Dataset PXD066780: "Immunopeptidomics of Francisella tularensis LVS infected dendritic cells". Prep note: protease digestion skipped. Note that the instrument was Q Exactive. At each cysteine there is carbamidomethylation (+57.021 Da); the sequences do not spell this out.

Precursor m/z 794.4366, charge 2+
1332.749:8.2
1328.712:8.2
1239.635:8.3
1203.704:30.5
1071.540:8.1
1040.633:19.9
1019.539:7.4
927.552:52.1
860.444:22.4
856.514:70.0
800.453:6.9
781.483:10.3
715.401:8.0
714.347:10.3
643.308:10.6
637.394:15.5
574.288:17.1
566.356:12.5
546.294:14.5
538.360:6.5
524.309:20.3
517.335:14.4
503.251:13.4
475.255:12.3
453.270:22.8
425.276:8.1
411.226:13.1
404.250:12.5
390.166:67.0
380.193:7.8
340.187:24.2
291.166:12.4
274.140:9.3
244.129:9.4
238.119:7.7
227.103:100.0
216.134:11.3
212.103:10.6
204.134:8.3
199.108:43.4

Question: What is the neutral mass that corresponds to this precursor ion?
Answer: 1586.859 Da, the result of (m/z minus 1.00728) times 2.

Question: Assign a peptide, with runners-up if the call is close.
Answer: GTPEYLAPEIILSKG
Assignment confidence: 99%
Could also be: none found

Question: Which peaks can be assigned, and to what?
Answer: 204.134 is y2 | 238.119 is b3-H2O | 274.140 is y3-NH3 | 291.166 is y3 | 340.187 is int PEI | 390.166 is int PEY | 404.250 is y4 | 411.226 is int LAPE | 453.270 is int PEII | 503.251 is int PEYL | 517.335 is y5 | 566.356 is int PEIIL | 574.288 is int PEYLA | 643.308 is b6-H2O | 714.347 is b7-H2O | 715.401 is y13++ | 856.514 is y8 | 927.552 is y9 | 1040.633 is y10 | 1071.540 is b10 | 1203.704 is y11 | 1332.749 is y12